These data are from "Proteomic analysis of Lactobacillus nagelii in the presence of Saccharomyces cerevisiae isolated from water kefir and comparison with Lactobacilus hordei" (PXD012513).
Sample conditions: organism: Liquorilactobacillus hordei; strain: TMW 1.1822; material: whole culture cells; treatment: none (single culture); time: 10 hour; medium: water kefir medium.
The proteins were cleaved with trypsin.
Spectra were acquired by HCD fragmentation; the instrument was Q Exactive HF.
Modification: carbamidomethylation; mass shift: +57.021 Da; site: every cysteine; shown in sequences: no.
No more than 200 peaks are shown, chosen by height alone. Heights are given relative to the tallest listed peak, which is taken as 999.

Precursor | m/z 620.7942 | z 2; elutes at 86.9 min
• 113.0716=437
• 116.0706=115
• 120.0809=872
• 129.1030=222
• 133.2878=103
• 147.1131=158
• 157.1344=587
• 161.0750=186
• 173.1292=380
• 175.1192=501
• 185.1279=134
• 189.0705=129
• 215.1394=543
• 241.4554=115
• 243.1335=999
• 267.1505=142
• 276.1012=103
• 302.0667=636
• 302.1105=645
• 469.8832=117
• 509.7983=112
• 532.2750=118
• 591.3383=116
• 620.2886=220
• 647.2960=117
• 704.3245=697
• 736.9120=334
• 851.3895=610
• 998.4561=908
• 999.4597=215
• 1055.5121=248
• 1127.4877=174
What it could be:
#1 IEFFGDEIDR (prob. 99%)
Formula: C56H81N13O19 | Calculated mass: 1239.5772 Da | Measured neutral mass: 1239.574 Da | Order not fixed by the main ion series: E7-D9
Ions assigned: 120.0809 [F immonium], 175.1192 [y(1)+], 215.1394 [a(2)+], 243.1335 [b(2)+], 532.2750 [y(4)+], 647.2960 [y(5)+], 704.3245 [y(6)+], 851.3895 [y(7)+], 998.4561 [y(8)+], 999.4597 [y(8)+ M+1], 1127.4877 [y(9)+]